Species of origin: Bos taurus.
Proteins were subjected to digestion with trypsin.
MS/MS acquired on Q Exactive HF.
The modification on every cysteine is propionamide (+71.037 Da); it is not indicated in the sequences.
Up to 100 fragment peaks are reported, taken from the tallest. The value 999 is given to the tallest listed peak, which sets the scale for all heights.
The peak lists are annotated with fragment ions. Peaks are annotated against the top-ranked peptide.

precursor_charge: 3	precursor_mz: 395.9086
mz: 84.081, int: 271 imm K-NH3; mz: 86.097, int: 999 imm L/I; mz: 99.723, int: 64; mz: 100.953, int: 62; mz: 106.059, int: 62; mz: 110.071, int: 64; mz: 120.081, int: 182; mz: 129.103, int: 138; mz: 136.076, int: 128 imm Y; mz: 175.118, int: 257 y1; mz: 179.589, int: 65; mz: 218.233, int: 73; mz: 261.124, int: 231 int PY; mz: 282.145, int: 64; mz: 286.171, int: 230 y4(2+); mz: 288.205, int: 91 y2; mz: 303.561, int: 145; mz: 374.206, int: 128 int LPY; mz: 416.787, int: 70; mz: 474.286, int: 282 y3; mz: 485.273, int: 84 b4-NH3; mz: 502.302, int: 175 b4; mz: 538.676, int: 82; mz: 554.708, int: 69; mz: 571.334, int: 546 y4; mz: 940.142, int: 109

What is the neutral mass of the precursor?
The expression (m/z − 1.00728) × 3 evaluates to 1184.704 Da.

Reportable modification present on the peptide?
None to report.

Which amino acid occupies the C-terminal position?
That is arginine (R).

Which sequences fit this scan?
KLPYLPWIR (very high)

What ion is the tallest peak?
The peak at m/z 86.097 is assigned to imm L/I, which represents the immonium ion of leucine or isoleucine.

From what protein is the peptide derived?
Chloride voltage-gated channel Ka (CLCNKA, E1B792), residues 528 to 536.